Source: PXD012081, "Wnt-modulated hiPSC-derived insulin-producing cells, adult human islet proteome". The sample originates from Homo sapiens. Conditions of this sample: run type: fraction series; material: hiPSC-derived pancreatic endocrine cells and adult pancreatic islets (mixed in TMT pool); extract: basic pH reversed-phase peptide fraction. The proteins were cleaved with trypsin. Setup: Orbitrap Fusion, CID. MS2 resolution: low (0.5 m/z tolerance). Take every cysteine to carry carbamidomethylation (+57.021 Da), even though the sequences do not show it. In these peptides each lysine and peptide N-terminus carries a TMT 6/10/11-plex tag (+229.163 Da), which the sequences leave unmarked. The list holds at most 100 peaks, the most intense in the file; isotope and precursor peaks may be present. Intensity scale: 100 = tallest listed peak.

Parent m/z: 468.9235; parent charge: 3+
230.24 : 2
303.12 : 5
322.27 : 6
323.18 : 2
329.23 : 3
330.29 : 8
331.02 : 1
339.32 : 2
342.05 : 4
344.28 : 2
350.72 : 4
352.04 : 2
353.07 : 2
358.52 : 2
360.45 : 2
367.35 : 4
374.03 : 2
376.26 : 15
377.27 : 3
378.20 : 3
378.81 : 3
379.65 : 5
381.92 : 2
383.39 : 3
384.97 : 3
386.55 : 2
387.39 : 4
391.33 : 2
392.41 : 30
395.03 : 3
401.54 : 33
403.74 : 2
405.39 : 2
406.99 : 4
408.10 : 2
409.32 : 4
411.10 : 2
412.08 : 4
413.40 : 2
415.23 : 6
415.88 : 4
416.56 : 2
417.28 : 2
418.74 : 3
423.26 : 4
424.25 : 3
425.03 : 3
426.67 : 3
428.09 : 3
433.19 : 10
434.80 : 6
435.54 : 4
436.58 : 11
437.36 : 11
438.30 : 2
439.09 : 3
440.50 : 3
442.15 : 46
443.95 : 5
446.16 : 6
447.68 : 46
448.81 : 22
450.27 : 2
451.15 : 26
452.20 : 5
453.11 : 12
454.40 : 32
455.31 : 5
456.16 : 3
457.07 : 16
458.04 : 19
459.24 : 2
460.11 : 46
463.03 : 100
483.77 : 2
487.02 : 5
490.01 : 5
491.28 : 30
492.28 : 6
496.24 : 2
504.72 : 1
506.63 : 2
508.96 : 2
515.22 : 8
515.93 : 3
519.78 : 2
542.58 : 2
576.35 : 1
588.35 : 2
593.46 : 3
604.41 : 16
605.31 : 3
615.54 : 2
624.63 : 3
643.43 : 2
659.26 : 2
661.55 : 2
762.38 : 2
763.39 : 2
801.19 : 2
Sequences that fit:
- HEM(+15.99)GTLDK, 99%
Mods: oxidation on M3
Error: +0.2 ppm
Intensity explained: 35%
Bond coverage: 5 of 7
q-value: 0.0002
Protein match: Serine palmitoyltransferase 3 (SPTLC3, Q9NUV7)
Annotation: 367.35 b(1) | 376.26 y(1) | 377.27 y(1) iso1 | 392.41 b(5)-H2O^2 | 401.54 b(5)^2 | 458.04 b(6)^2 | 463.03 p-H2O^3 | 491.28 y(2) | 492.28 y(2) iso1 | 515.22 b(7)^2 | 604.41 y(3) | 605.31 y(3) iso1 | 762.38 y(5) | 763.39 y(5) iso1